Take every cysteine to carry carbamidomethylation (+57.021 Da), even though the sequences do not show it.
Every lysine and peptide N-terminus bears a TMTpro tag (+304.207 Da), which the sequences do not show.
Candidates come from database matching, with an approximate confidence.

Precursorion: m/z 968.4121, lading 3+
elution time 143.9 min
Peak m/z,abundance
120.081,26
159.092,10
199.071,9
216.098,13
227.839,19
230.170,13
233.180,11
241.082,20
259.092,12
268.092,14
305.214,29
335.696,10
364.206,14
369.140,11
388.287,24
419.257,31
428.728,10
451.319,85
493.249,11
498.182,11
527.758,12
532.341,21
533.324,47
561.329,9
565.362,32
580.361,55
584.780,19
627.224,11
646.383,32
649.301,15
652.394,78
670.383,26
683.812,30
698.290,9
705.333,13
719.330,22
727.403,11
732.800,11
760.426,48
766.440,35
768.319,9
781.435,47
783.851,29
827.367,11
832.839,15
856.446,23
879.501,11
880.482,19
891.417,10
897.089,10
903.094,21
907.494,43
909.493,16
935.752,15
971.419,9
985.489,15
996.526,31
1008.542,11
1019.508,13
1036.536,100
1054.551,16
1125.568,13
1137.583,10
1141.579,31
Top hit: LDHGEES[+79.9663]NES[+79.9663]AESSSNWEK
Probability correct: 99%
Modifications: phosphorylation on S7 and phosphorylation on S10
Monoisotopic mass: 2902.2193 Da
Mass error: -1.6 ppm
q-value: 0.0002
Protein match: SWI/SNF-related matrix-associated actin-dependent regulator of chromatin subfamily A containing DEAD/H box 1 (SMARCAD1, Q9H4L7)
Taxon: Homo sapiens
Order not shown by the fragments: L1-D2, S7-E9, S10-E12
Ions assigned: 1036.536 -> y6-H2O; 451.319 -> y1; 580.361 -> y2; 533.324 -> b2; 766.440 -> y3; 1141.579 -> y7; 305.214 -> tag ion; 670.383 -> b3; 856.446 -> b5; 241.082 -> int EE-H2O; 584.780 -> b8-H3PO4++; 880.482 -> y4; 1054.551 -> y6; 649.301 -> b9-H3PO4++; 832.839 -> b12-H3PO4++; 985.489 -> b6; 935.752 -> p-H3PO4+++; 364.206 -> b4++; 527.758 -> b7-H3PO4++; 259.092 -> int EE; 732.800 -> b10-H3PO4++; 727.403 -> b4; 493.249 -> b6++; 428.728 -> b5++; 159.092 -> immonium W; 335.696 -> b3++; 698.290 -> b9++; 768.319 -> b11-H3PO4++

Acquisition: The specimen is from Homo sapiens. Cell pellets lysed in guanidine HCl, reduced, alkylated, LysC/trypsin digested, TMTpro 18-plex labelled and pooled; TiO2 phosphopeptide enrichment with flow-through kept; high-pH reversed-phase fractionation; Orbitrap LC-MS/MS with HCD MS2. Sample details: method: TMTpro 18-plex, Orbitrap HCD MS2. Cleavage enzyme: trypsin. Peptide fragmentation: HCD.